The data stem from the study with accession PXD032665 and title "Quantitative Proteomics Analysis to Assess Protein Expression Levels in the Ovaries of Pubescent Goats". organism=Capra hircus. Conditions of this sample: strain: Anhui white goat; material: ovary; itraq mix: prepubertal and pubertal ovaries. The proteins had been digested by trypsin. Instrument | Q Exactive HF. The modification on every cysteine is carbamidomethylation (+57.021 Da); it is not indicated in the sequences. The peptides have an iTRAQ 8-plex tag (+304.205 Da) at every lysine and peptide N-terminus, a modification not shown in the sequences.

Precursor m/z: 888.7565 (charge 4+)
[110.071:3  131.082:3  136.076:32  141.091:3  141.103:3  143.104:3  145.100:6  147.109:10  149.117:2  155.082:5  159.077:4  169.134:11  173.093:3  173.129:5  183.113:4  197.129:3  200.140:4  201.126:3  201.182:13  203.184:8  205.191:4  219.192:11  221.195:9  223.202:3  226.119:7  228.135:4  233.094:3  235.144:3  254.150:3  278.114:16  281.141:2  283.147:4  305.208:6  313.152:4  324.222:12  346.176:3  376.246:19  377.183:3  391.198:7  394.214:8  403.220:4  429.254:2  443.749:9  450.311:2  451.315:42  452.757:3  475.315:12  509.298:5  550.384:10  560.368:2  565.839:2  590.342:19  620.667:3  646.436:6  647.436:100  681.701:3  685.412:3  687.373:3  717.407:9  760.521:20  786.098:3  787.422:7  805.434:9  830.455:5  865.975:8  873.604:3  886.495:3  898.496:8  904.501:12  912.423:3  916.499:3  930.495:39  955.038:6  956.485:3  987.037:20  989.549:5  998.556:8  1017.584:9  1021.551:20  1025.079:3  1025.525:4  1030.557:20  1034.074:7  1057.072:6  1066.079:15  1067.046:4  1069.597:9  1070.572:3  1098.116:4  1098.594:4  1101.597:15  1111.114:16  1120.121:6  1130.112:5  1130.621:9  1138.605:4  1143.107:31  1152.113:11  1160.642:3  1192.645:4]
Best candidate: AVDQSVLLM[Oxidation]RPEAELSAATVYNLLPVK [firm]
Theoretical neutral mass: 3550.9894 Da
Precursor error: +2.1 ppm
Matched intensity: 66%
Bonds covered: 20 of 26
Precursor neutral mass: 3550.997 Da
Ion assignments: internal SA-CO at 131.082 | Y immonium at 136.076 | internal AT-H2O at 155.082 | internal SA at 159.077 | internal PV-CO at 169.134 | internal AT at 173.093 | internal PV at 197.129 | internal NL-CO at 200.140 | internal NL at 228.135 | internal YN at 278.114 | y3++ at 324.222 | b1 at 376.246 | internal VYN at 377.183 | internal YNL at 391.198 | y1 at 451.315 | b2 at 475.315 | y2 at 550.384 | b3 at 590.342 | y3 at 647.436 | b10++ at 717.407 | y4 at 760.521 | b5-H2O at 787.422 | b5 at 805.434 | b12++ at 830.455 | b13++ at 865.975 | y5 at 873.604 | b6-H2O at 886.495 | b6 at 904.501 | b14++ at 930.495 | b15++ at 987.037 | b7 at 1017.584 | b16-H2O++ at 1021.551 | b16++ at 1030.557 | b17-H2O++ at 1057.072 | b17++ at 1066.079 | b18++ at 1101.597 | b19-H2O++ at 1143.107 | b19++ at 1152.113 | b20-H2O++ at 1192.645